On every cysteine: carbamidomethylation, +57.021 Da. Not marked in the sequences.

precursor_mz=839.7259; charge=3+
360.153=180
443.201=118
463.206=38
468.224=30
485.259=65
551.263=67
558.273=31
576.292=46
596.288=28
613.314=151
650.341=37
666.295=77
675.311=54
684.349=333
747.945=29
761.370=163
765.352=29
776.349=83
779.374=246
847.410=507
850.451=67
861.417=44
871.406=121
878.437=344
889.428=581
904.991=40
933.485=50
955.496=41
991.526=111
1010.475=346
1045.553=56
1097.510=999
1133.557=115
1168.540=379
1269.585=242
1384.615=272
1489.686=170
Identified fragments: internal PSFM = 463.206 | y3-NH3 = 468.224 | y3 = 485.259 | b5-H2O = 558.273 | b5 = 576.292 | y4-NH3 = 596.288 | y4 = 613.314 | y5 = 684.349 | b7 = 761.370 | y6 = 847.410 | b8-H2O = 871.406 | b8 = 889.428 | y7 = 1010.475 | y8 = 1097.510 | b10 = 1133.557 | y9 = 1168.540 | y10 = 1269.585 | y11 = 1384.615 | b14-H2O = 1489.686
Best candidate: LPSFMGQQPFDTASYYAQFYR, firm
Modified residues: none
Elemental formula: C118H161N27O33S
Intensity explained: 73%
Bond coverage: 12 of 20
Observed mass: 2516.156 Da

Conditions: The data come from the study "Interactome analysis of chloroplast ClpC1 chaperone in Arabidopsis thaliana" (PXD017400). The origin of the sample is Arabidopsis thaliana. Recorded for this sample: material: rosette leaf, StrepTactin affinity eluate. The digesting enzyme was trypsin. Spectrometer: Q Exactive.